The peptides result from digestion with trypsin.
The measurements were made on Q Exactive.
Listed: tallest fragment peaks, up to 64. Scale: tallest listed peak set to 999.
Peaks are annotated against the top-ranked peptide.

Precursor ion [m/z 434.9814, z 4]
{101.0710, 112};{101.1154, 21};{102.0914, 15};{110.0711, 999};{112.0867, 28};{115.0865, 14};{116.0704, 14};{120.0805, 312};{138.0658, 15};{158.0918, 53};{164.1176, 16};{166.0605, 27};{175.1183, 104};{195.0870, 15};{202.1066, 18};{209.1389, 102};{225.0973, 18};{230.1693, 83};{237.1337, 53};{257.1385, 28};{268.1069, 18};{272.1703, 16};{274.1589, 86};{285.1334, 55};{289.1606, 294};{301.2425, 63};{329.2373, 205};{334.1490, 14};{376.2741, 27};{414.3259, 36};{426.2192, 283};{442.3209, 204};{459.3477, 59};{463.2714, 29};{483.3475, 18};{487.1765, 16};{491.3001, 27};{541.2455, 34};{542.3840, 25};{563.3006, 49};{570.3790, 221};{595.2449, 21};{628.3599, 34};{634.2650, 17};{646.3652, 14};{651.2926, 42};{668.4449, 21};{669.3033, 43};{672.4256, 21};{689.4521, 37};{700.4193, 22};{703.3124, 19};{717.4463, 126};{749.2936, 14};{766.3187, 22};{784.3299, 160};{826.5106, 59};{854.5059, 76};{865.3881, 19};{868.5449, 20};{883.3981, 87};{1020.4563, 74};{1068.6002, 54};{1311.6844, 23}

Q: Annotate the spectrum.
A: 175.1183 is y1; 289.1606 is y3; 426.2192 is y4; 541.2455 is y5; 669.3033 is y6; 784.3299 is y7; 883.3981 is y8; 1020.4563 is y9; 329.2373 is b1; 442.3209 is b2; 570.3790 is b3; 717.4463 is b4; 854.5059 is b5; 1068.6002 is b7; 1311.6844 is b9; 158.0918 is y1-NH3; 651.2926 is y6-H2O; 766.3187 is y7-H2O; 865.3881 is y8-H2O; 700.4193 is b4-NH3; 301.2425 is a1; 414.3259 is a2; 542.3840 is a3; 689.4521 is a4; 826.5106 is a5; 195.0870 is int. HG; 209.1389 is int. HV-CO; 237.1337 is int. HV; 257.1385 is int. FH-CO; 285.1334 is int. FH; 101.0710 is imm. Q; 110.0711 is imm. H; 112.0867 is imm. R-NH3; 120.0805 is imm. F; 230.1693 is tag ion

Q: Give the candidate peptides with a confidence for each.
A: [TMT6plex]-VIQFHVDQDHGGR
Confidence: 0.99

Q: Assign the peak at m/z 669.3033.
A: The peak at m/z 669.3033 is y6: the last 6 residues (QDHGGR), charge 1+.

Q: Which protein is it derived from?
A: Endoplasmic reticulum lectin 1 (NEMVEDRAFT_v1g99617, A7S009), residues 265 to 277.

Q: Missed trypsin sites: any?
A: Zero missed sites.